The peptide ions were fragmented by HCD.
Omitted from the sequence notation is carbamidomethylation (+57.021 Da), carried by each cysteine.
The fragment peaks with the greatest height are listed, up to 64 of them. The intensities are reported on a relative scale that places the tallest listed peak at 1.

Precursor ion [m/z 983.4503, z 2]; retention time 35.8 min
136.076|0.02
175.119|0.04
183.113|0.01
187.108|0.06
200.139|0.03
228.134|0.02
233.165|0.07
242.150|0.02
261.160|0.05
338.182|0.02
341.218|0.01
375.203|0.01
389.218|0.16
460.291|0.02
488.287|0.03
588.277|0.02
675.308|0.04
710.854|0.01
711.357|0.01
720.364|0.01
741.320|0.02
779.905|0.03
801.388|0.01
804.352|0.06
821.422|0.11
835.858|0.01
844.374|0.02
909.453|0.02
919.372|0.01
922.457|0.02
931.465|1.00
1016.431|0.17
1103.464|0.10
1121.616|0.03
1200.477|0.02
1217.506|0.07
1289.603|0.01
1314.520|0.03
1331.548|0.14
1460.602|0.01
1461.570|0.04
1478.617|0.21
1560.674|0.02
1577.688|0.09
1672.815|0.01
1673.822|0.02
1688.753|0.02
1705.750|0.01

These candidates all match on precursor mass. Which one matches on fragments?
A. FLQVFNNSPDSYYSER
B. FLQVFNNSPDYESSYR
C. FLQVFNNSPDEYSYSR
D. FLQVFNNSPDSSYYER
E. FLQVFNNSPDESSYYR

E
Tally of matched b and y ions: 13 for A, 14 for B, 14 for C, 13 for D and 16 for E.

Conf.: firm, 99%
Annotation: 175.119: y1 | 338.182: y2 | 588.277: y4 | 675.308: y5 | 804.352: y6 | 919.372: y7 | 1016.431: y8 | 1103.464: y9 | 1217.506: y10 | 1331.548: y11 | 1478.617: y12 | 1577.688: y13 | 1705.750: y14 | 261.160: b2 | 389.218: b3 | 488.287: b4 | 1200.477: y10-17 | 1314.520: y11-17 | 1460.602: y12-18 | 844.374: y14-18^2 | 233.165: a2 | 460.291: a4 | 200.139: QV-28 internal | 228.134: QV internal | 242.150: LQ internal | 341.218: LQV internal | 375.203: QVF internal | 136.076: immonium Y